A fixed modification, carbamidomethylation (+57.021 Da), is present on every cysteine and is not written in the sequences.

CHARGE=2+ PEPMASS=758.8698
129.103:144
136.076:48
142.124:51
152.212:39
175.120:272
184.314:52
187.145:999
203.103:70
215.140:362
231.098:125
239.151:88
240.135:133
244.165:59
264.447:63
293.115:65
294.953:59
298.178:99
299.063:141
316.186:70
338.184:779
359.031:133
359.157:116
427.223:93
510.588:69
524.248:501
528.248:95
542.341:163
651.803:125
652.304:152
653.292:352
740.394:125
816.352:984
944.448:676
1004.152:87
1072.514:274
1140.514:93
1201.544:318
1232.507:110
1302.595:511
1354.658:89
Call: TITEQKYEGEYR (confident, 99%)
Theoretical neutral mass: 1515.7205 Da
Source protein: ATP-binding cassette sub-family D member 3 (ABCD3, P28288)
Position in protein: 255-266
Organism: Homo sapiens
Order taken from the database: T1-I2, G9-E10
Marked peaks:
m/z 175.120: y1 +R
m/z 338.184: y2 +Y
m/z 524.248: y4 +GE
m/z 653.292: y5 +E
m/z 816.352: y6 +Y
m/z 944.448: y7 +K
m/z 1072.514: y8 +Q
m/z 1201.544: y9 +E
m/z 1302.595: y10 +T
m/z 651.803: y10²⁺
m/z 215.140: b2 +TI
m/z 316.186: b3 +T
m/z 528.248: y8-NH3²⁺
m/z 298.178: b3-H2O
m/z 427.223: b4-H2O
m/z 187.145: a2
m/z 203.103: int TE-CO
m/z 231.098: int TE
m/z 293.115: int YE
m/z 359.157: int TEQ
m/z 136.076: imm Y
m/z 652.304: y10²⁺ 13C

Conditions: Source organism: Homo sapiens. Spectra were acquired by HCD fragmentation.